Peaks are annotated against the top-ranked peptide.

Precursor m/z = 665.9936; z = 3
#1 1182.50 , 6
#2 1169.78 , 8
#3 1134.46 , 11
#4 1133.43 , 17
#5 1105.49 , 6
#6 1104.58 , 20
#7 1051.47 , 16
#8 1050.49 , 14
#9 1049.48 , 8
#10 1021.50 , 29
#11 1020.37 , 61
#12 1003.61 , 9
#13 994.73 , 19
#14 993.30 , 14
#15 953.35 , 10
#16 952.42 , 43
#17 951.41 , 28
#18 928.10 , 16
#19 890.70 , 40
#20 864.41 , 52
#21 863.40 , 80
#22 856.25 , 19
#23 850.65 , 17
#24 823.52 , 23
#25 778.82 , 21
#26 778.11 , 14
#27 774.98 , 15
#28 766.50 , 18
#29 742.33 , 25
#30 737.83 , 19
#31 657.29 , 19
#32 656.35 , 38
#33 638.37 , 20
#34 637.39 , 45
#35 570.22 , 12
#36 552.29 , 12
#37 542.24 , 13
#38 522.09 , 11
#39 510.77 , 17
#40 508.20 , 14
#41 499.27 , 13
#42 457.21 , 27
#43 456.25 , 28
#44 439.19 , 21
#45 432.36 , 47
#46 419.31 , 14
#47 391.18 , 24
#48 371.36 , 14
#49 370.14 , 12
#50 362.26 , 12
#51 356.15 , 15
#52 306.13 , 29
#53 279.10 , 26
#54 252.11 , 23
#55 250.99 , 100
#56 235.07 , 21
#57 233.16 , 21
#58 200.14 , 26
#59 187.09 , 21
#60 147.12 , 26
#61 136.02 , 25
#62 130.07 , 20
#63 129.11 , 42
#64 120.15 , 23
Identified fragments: 147.12 -> y1 | 508.20 -> y4 | 637.39 -> y5 | 766.50 -> y6 | 863.40 -> y7 | 432.36 -> y7++ | 737.83 -> y12++ | 279.10 -> b2 | 522.09 -> b4 | 1020.37 -> b8 | 510.77 -> b8++ | 1133.43 -> b9 | 129.11 -> y1-H2O | 250.99 -> a2 | 120.15 -> imm(F) | 136.02 -> imm(Y) | 638.37 -> y5 iso1 | 864.41 -> y7 iso1 | 1021.50 -> b8 iso1 | 1134.46 -> b9 iso1
Candidate: DYQDVRNEIPEETLFK
Estimated confidence: almost certain
Modified residues: none
Elemental formula: C88H134N22O31
Theoretical neutral mass: 1994.9585 Da
Error: +0.2 ppm
Intensity explained: 45%
Backbone bonds with an ion: 8 of 15
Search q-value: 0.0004
Precursor neutral mass: 1994.959 Da

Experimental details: Taxon: Xenopus laevis. Recorded for this sample: material: egg extract; extract: biotinylated H3.3 N-terminal tail peptide pull-down, streptavidin beads. The digest was prepared with trypsin. Fragmentation: HCD; instrument: Orbitrap Fusion. MS2 resolution: low (0.5 m/z tolerance).